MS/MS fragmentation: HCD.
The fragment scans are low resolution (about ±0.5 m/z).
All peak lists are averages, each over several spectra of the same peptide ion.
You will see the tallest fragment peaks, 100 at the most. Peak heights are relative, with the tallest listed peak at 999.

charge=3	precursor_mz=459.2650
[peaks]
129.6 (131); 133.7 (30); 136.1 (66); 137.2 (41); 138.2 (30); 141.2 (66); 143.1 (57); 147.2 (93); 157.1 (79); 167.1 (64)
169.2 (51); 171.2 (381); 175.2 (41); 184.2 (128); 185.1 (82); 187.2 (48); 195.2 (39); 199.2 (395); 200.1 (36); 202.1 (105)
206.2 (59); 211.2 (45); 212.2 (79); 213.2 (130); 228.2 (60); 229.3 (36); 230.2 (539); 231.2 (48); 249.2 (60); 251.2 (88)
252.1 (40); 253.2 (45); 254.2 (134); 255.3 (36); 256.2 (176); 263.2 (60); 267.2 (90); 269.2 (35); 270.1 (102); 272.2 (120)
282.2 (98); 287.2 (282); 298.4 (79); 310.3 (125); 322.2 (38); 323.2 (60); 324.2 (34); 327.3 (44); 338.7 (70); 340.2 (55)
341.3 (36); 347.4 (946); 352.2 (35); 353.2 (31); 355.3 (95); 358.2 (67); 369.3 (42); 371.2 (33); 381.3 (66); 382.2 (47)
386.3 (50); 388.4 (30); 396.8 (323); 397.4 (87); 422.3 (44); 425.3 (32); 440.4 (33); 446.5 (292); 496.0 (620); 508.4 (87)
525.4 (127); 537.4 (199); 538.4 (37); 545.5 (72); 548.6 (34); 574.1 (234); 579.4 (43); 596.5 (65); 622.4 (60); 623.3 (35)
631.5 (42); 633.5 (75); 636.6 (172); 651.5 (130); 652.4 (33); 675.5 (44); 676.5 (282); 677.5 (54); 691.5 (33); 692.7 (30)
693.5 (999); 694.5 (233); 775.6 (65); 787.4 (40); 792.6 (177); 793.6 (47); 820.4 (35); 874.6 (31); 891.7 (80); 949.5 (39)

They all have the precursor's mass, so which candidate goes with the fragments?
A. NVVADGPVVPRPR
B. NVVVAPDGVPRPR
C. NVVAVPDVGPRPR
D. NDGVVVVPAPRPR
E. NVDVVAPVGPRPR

D (NDGVVVVPAPRPR). The b and y ions that match come to 7 for A, 7 for B, 7 for C, 20 for D and 8 for E.

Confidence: almost certain, 99%
Identified fragments:
mz,ion
157.1,y1-18
175.2,y1
202.1,a2
212.2,b2-18
213.2,b2-17
230.2,b2
254.2,y2-18
269.2,b3-18
270.1,b3-17
272.2,y2
287.2,b3
347.4,y6^2
369.3,b4-17
386.3,b4
396.8,y7^2
446.5,y8^2
496.0,y9^2
508.4,y4-17
525.4,y4
545.5,y10^2
574.1,y11^2
579.4,y5-17
596.5,y5
631.5,y12^2
676.5,y6-17
677.5,y6-17+i
693.5,y6
694.5,y6+i
792.6,y7
793.6,y7+i
891.7,y8